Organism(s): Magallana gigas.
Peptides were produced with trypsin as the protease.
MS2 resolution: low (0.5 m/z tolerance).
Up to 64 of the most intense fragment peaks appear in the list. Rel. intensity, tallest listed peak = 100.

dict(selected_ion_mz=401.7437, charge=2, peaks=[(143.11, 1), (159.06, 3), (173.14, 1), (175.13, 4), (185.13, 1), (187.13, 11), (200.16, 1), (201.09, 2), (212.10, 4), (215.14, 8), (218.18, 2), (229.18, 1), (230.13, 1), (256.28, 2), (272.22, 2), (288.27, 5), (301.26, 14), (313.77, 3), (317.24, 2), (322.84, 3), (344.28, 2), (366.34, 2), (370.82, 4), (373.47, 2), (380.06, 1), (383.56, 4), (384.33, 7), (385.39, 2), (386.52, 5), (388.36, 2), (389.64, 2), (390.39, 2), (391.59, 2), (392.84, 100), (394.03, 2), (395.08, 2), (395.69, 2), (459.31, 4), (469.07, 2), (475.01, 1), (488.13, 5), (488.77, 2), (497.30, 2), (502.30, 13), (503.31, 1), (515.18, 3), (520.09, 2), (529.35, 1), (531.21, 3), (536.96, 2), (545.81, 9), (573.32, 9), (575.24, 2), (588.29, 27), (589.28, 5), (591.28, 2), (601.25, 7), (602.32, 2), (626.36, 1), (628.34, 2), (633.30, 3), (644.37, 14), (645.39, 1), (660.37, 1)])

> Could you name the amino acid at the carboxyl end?
Residue: arginine (R).

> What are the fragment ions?
* 159.06 = b_2
* 175.13 = y_1
* 212.10 = b_3-18
* 288.27 = y_2
* 301.26 = b_4
* 392.84 = p-18^2
* 502.30 = y_4
* 503.31 = y_4+i
* 515.18 = b_6
* 573.32 = y_5
* 628.34 = b_7
* 644.37 = y_6
* 645.39 = y_6+i

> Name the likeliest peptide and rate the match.
GTAATLLR (99%)

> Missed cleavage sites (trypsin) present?
Missed cleavages: none.

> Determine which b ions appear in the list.
b2, b4, b6 and b7.

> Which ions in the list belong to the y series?
y1, y2, y4, y5 and y6.